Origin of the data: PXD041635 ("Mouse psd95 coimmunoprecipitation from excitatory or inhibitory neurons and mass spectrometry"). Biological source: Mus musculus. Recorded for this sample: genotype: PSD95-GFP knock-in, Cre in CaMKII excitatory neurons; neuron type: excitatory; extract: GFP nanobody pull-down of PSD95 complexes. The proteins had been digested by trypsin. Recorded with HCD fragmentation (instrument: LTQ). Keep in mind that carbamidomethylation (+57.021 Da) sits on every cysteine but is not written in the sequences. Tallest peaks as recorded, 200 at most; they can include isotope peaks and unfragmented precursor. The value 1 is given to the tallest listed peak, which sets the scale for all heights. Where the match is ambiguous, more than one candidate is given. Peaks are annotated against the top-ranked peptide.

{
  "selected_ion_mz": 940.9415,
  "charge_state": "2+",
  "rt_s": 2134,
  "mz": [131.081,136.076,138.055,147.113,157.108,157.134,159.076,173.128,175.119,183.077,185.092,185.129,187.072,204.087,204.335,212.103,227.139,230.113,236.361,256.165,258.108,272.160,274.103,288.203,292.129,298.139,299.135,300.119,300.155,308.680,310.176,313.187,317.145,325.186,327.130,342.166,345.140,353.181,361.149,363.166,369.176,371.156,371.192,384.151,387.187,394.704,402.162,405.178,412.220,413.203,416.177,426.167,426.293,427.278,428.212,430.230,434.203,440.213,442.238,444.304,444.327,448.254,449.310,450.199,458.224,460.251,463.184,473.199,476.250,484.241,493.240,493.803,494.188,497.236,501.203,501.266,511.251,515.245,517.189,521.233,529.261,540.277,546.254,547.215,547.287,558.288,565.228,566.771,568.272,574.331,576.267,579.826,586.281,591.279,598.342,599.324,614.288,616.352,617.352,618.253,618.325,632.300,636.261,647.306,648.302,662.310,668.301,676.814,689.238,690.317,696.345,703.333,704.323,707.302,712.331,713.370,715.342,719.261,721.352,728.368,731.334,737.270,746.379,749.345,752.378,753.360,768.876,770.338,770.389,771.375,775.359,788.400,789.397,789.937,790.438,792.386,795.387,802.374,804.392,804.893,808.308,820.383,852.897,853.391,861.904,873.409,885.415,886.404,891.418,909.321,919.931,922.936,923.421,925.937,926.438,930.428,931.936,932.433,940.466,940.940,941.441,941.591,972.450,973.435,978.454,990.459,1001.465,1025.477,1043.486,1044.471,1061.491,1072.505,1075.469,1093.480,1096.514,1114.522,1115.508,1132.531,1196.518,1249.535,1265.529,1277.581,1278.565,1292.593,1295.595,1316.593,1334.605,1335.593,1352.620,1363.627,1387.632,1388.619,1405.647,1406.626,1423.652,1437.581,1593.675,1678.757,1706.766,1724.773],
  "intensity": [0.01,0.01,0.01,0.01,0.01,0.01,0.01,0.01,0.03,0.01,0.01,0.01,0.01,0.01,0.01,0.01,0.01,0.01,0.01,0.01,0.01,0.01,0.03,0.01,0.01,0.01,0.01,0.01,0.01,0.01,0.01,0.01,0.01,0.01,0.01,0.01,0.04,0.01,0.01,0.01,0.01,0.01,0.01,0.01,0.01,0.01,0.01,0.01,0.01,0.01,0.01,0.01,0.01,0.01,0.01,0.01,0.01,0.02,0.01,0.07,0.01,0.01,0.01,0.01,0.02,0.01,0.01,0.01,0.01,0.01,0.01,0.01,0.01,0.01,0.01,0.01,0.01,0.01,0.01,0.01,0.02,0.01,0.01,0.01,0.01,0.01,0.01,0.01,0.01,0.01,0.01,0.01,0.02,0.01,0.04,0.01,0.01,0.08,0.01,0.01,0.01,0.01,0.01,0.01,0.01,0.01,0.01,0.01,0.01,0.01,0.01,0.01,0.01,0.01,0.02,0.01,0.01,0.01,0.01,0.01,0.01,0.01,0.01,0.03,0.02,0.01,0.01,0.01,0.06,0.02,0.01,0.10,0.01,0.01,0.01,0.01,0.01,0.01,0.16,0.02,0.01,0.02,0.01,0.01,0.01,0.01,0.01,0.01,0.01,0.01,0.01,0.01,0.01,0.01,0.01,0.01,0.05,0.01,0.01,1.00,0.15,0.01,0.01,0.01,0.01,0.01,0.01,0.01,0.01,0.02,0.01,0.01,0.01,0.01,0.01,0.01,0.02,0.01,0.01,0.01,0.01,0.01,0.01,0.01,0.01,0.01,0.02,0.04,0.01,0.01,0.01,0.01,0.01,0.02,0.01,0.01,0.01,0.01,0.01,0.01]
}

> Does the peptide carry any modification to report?
No, none.

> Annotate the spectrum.
y1 +R 175.119
y2 +L 288.203
y3 +R 444.304
y5 +GD 616.352
y7 +GD 788.400
y9 +SD 990.459
y10 +A 1061.491
y11 +A 1132.531
y11++ 566.771
y12 +Y 1295.595
y12++ 648.302
y13 +G 1352.620
y13++ 676.814
y14 +A 1423.652
y14++ 712.331
y15++ +L 768.876
y16++ +A 804.392
y17++ +D 861.904
b2 +SA 159.076
b3 +D 274.103
b4 +A 345.140
b5 +L 458.224
b6 +A 529.261
b7 +G 586.281
b8 +Y 749.345
b9 +A 820.383
b10 +A 891.418
b11 +S 978.454
b12 +D 1093.480
b14 +GD 1265.529
b16 +GD 1437.581
b17 +R 1593.675
b18 +L 1706.766
y1-H2O 157.108
y3-H2O 426.293
y3-NH3 427.278
y5-H2O 598.342
y5-NH3 599.324
y6-H2O 713.370
y7-H2O 770.389
y7-NH3 771.375
y8-H2O 885.415
y8-NH3 886.404
y9-H2O 972.450
y9-NH3 973.435
y10-H2O 1043.486
y10-NH3 1044.471
y11-H2O 1114.522
y11-NH3 1115.508
y12-H2O 1277.581
y12-NH3 1278.565
y13-H2O 1334.605
y13-NH3 1335.593
y13-NH3++ 668.301
y14-H2O 1405.647
y14-NH3 1406.626
y16-H2O++ 795.387
y17-H2O++ 852.897
y17-NH3++ 853.391
b4-H2O 327.130
b5-H2O 440.213
b6-H2O 511.251
b7-H2O 568.272
b8-H2O 731.334
b9-H2O 802.374
b10-H2O 873.409
b12-H2O 1075.469
a2 131.081
a4 317.145
a5 430.230
a6 501.266
a7 558.288
a8 721.352
a9 792.386
a18 1678.757
precursor-H2O++ 931.936
precursor++ 940.940
int. AL-CO 157.134
int. AL 185.129
int. AD 187.072
int. AAS-H2O 212.103
int. AAS 230.113
int. ALA 256.165
int. ADA 258.108
int. AGY 292.129
int. DAL 300.155
int. ALAG 313.187
int. AGYA 363.166
int. ADAL 371.192
int. GDRL 442.238
imm(Y) 136.076
y5 iso1 617.352
y7 iso1 789.397
y16++ iso1 804.893
precursor-H2O++ iso1 932.433
precursor++ iso1 941.441

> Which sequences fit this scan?
* SADALAGYAASDGDGDRLR (high)

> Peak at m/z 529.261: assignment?
The signal at m/z 529.261 is annotated b6: the first 6 residues (SADALA), charge 1+.

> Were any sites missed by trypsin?
missed=1; after R17.